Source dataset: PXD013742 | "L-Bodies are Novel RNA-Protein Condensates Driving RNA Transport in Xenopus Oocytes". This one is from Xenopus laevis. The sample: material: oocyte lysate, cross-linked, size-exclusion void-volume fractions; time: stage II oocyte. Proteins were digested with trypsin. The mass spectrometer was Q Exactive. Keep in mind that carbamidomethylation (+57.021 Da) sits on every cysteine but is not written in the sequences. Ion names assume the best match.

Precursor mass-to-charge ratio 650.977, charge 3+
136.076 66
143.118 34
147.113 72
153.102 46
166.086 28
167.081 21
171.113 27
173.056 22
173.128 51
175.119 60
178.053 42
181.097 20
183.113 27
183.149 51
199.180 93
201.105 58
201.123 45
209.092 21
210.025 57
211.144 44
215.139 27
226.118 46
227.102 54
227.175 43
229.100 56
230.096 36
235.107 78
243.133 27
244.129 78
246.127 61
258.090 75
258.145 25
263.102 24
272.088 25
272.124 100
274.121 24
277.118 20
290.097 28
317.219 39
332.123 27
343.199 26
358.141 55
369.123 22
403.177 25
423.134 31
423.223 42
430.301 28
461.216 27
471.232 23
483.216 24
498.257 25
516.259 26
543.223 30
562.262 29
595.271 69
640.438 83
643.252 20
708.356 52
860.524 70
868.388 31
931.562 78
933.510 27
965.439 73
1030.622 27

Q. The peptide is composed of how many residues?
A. 17 residues in total.

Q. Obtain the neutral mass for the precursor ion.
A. From (m/z − 1.00728) × 3 we get 1949.909 Da.

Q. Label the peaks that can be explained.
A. {"147.11": "y1", "423.22": "y3", "595.27": "y5", "708.36": "y6", "868.39": "y7", "965.44": "y8", "227.18": "b2", "258.15": "y2-H2O", "498.26": "b5-H2O", "199.18": "a2", "272.09": "int. SSD-H2O", "290.10": "int. SSD", "358.14": "int. PME", "543.22": "int. PCIGD"}

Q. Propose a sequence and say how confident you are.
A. LLSSDLPMEPCIGDFEK (high)